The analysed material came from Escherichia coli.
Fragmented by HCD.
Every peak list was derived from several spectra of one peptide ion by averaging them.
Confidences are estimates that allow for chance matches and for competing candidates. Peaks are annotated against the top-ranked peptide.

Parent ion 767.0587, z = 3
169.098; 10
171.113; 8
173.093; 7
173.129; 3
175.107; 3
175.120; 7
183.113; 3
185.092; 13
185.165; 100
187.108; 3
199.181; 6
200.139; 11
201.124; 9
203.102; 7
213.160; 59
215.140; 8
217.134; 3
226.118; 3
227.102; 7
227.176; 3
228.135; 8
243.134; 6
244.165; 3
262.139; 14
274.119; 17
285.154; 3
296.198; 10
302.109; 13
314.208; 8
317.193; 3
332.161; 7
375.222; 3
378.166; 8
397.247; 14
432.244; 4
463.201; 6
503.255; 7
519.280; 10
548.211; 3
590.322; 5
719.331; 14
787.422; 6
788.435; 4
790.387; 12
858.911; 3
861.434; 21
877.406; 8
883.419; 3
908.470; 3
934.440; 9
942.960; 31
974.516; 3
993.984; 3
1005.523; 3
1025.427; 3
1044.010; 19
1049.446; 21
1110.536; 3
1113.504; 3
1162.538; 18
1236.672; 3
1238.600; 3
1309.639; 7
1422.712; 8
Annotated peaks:
262.139 → y2
375.222 → y3
432.244 → y4
519.280 → y5
590.322 → y6
883.419 → y9
1110.536 → y11
1238.600 → y12
1309.639 → y13
1422.712 → y14
858.911 → y16++
942.960 → y18++
1044.010 → y20++
213.160 → b2
314.208 → b3
934.440 → y18-NH3++
296.198 → b3-H2O
397.247 → b4-H2O
185.165 → a2
169.098 → int PA
171.113 → int GI
173.129 → int VT-CO
175.107 → int TT-CO
183.113 → int VT-H2O
185.092 → int TT-H2O
200.139 → int NI-CO
201.124 → int VT
203.102 → int TT
228.135 → int NI
332.161 → int PAY
463.201 → int PAYM
Likeliest peptide: IVTTPAYMLAQNIAEAASGIDK + a sodium ion in place of a proton (+21.982 Da) (site open) (99%)
Species: Escherichia coli